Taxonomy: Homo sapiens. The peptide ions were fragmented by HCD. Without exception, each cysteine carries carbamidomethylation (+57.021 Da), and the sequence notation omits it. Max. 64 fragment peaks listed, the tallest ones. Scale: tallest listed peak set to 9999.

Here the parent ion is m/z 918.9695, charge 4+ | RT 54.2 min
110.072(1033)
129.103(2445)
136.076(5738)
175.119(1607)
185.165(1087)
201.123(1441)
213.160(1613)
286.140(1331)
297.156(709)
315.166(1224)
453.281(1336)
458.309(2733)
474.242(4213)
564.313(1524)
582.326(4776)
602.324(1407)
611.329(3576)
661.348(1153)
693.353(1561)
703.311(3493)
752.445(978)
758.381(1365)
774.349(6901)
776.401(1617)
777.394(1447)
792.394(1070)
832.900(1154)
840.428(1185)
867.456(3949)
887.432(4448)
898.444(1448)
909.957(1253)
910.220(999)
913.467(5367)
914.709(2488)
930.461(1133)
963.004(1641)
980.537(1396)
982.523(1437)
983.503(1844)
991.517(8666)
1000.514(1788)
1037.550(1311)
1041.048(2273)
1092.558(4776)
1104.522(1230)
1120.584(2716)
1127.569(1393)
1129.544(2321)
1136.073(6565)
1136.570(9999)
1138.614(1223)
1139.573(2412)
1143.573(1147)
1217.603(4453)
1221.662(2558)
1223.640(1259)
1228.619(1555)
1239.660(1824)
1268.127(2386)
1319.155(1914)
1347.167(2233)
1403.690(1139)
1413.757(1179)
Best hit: [Acetyl]-KGIAIGIDLGTTYSCVGVFQHGKVEIIANDQGNR - strong
Modifications: acetylation on the N-terminus
Chemical formula: C160H258N46O51S
Theoretical neutral mass: 3671.8730 Da
Cleavages seen: 14 of 33
From protein: Heat shock 70 kDa protein 1-like (HSPA1L, P34931)
Species: Homo sapiens
Fragment ions: 175.119 is y1; 474.242 is y4; 703.311 is y6; 774.349 is y7; 887.432 is y8; 1000.514 is y9; 1129.544 is y10; 1228.619 is y11; 1413.757 is y13; 913.467 is y16^2+; 963.004 is y17^2+; 991.517 is y18^2+; 661.348 is y18^3+; 1041.048 is y19^2+; 1347.167 is y24^2+; 898.444 is y24^3+; 983.503 is y9-NH3; 453.281 is b9-H2O^2+; 914.709 is parent-NH3^4+; 286.140 is int(GID); 110.072 is immonium H; 136.076 is immonium Y